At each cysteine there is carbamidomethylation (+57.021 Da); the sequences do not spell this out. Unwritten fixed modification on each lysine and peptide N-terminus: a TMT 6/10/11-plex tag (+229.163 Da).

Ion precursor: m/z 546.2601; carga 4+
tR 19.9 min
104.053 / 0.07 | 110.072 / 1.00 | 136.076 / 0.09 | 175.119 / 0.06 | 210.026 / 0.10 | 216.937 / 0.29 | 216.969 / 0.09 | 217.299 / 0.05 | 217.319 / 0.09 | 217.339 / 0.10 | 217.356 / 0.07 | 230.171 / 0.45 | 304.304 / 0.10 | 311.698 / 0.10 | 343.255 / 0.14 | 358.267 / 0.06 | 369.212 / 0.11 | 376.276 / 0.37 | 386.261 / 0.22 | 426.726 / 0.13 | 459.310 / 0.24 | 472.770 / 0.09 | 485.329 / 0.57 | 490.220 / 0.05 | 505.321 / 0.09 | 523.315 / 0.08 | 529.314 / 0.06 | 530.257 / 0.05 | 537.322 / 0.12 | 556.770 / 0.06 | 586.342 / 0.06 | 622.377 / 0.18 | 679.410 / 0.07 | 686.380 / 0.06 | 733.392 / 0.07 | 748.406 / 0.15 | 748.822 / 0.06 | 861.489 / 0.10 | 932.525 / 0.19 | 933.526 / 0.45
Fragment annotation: imm(M) (104.053), imm(H) (110.072), imm(Y) (136.076), whole tag (230.171), b4²⁺ (311.698), a2 (358.267), b5²⁺ (369.212), y1 (376.276), b2 (386.261), b6²⁺ (426.726), b3 (485.329), y2 (523.315), parent-CH4SO⁴⁺ (530.257), b8²⁺ (556.770), y3-CH4SO (622.377), y3 (686.380), b11²⁺ (748.822)
Peptide: GVVHDDMECSHYM[Oxidation]K - 99%
Elemental formula: C86[13C]8H146N22[15N]2O29S3 | Mass error: +2.5 ppm | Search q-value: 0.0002 | Precursor neutral mass: 2181.011 Da | Stretches of unproven order: G1-V2, M7-E8, C9-H11

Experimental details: Source species: Rattus norvegicus. Digestion protease: trypsin. Fragmentation was carried out by HCD, with Q Exactive HF as the instrument.